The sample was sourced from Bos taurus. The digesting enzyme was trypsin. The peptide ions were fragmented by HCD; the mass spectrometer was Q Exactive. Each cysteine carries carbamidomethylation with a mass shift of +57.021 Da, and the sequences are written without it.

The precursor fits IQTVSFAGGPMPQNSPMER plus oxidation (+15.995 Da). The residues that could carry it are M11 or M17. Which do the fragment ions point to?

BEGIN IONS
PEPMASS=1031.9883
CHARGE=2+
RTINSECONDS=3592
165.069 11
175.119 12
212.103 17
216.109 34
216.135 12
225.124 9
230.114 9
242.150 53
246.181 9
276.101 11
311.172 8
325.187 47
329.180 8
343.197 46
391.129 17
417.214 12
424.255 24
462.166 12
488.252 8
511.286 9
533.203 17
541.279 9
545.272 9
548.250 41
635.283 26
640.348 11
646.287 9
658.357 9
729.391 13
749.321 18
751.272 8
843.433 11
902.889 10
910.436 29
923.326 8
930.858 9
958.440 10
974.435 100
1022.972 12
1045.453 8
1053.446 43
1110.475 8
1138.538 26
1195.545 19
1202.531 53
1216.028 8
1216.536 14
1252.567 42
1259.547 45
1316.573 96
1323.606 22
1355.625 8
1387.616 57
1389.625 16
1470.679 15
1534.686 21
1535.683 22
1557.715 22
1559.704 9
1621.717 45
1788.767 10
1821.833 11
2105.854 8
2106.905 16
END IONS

Site: M17. Peptide: IQTVSFAGGPMPQNSPM[Oxidation]ER. y4 at 548.250, y5 at 635.283 and y8 at 974.435 will fit M17 but will not fit M11.

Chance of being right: 99%
Fragment ions:
175.119: y1
548.250: y4
635.283: y5
749.321: y6
974.435: y8
1202.531: y10
1259.547: y11
1316.573: y12
1387.616: y13
1534.686: y14
1621.717: y15
1821.833: y17
242.150: b2
343.197: b3
910.436: y8-CH4SO
1138.538: y10-CH4SO
1195.545: y11-CH4SO
1252.567: y12-CH4SO
1323.606: y13-CH4SO
1470.679: y14-CH4SO
1557.715: y15-CH4SO
225.124: b2-NH3
325.187: b3-H2O
424.255: b4-H2O
511.286: b5-H2O
658.357: b6-H2O
729.391: b7-H2O
843.433: b9-H2O
1022.972: precursor-H2O++
212.103: int. GGP
230.114: int. QT
311.172: int. QTV-H2O
329.180: int. QTV
1535.683: y14 isotope